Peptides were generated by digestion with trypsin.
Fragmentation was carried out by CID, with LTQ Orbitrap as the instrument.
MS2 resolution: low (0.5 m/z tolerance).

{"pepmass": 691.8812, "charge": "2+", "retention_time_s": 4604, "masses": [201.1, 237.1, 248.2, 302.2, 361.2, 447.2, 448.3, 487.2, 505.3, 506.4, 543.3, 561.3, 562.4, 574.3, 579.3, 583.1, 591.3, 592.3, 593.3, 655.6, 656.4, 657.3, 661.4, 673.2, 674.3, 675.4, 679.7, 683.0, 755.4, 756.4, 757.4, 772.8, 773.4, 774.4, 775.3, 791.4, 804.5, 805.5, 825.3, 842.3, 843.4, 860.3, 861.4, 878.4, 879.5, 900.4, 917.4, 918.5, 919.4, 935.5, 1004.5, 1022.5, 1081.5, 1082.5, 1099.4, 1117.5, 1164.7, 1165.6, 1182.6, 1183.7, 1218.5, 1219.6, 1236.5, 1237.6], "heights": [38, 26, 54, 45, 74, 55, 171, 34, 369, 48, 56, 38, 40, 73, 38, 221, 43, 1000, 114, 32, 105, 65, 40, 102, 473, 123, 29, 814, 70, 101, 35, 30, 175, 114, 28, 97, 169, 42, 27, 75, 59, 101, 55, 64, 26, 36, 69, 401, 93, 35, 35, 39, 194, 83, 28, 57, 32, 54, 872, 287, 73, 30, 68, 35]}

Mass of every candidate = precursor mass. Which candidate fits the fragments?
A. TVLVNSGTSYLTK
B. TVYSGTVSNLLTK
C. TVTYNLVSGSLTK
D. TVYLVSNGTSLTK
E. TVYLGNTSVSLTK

Option C, TVTYNLVSGSLTK.

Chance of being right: 99%
Explained peaks: 201.1 b2, 248.2 y2, 302.2 b3, 361.2 y3, 447.2 b4-18, 448.3 y4, 487.2 y5-18, 505.3 y5, 506.4 y5 M+1, 561.3 b5-18, 562.4 b5-17, 574.3 y6-18, 579.3 b5, 583.1 y11-18^2, 592.3 y6, 593.3 y6 M+1, 674.3 b6-18, 675.4 b6-18 M+1, 683.0 prec-18^2, 773.4 b7-18, 791.4 b7, 804.5 y8, 805.5 y8 M+1, 860.3 b8-18, 878.4 b8, 879.5 b8 M+1, 917.4 b9-18, 918.5 y9, 919.4 y9 M+1, 935.5 b9, 1004.5 b10-18, 1022.5 b10, 1081.5 y10, 1082.5 y10 M+1, 1117.5 b11-18, 1164.7 y11-18, 1165.6 y11-17, 1182.6 y11, 1183.7 y11 M+1